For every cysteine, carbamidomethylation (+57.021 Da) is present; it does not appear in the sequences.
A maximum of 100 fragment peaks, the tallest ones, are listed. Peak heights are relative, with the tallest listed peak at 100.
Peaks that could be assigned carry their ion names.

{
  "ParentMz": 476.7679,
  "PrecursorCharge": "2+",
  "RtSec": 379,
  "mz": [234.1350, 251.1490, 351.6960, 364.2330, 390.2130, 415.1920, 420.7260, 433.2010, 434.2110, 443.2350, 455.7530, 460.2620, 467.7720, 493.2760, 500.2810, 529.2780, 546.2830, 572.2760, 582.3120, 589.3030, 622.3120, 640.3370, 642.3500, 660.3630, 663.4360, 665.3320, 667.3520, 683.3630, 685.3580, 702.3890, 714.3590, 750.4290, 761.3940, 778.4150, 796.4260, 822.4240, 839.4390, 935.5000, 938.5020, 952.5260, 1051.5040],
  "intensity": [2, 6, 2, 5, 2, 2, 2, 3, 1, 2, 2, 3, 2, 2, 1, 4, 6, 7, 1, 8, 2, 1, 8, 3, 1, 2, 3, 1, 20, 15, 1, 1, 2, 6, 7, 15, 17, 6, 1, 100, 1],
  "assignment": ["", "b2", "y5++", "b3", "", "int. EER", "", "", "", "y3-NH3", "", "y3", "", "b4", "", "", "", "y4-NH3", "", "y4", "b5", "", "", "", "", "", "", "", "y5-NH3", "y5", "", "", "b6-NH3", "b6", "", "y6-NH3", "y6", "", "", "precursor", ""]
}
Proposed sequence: IHIEERR
Certainty: confident, 99%
Error: -3.9 ppm
Cleavages seen: 6 of 6
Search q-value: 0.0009
Residues whose order the peaks leave open: none

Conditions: Proteolysis was carried out with trypsin. Measurements were performed with timsTOF Pro as the instrument.